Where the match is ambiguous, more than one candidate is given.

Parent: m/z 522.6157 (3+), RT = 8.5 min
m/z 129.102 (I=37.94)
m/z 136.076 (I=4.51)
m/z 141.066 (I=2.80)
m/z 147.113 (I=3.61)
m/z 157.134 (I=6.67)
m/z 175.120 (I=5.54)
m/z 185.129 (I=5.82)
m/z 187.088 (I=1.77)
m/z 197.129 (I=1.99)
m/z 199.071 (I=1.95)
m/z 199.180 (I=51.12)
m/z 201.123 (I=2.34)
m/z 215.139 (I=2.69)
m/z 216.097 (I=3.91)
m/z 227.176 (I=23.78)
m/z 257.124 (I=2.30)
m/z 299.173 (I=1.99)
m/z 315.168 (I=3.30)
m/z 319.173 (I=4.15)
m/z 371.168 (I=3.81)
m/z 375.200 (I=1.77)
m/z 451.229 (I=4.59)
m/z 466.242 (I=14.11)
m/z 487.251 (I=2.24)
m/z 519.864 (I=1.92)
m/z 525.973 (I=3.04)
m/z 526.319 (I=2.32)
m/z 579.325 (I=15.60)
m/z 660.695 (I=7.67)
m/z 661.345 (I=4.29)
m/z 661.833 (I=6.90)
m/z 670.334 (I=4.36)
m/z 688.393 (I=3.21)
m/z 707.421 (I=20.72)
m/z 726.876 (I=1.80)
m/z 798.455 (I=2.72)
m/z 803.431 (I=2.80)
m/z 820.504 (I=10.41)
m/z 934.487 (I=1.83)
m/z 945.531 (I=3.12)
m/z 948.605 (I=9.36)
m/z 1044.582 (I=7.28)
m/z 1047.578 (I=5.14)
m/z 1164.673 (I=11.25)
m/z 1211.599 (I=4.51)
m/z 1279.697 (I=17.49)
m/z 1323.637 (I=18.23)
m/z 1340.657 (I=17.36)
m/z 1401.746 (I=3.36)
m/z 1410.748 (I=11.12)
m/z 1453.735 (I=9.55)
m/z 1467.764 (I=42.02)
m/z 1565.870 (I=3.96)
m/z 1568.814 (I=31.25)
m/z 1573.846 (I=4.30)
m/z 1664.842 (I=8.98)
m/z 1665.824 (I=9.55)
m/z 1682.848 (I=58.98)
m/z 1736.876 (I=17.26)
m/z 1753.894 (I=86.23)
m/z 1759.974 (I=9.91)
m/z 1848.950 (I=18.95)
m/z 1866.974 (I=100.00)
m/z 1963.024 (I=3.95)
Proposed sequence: LLQDFFNGKELNK
Confidence: 60%
Lower-ranked matches: other 40%
Annotation: 147.113 y1 +K; 688.393 y6; 1211.599 y10; 670.334 y11++ +Q; 726.876 y12++ +L; 227.176 b2 +LL; 129.102 y1-H2O; 661.833 y11-NH3++; 199.180 a2

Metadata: The sample: strain: Vero; material: cell culture supernatant; extract: SP3 bead-based trypsin digest. Digestion: trypsin. Acquisition was done on Q Exactive.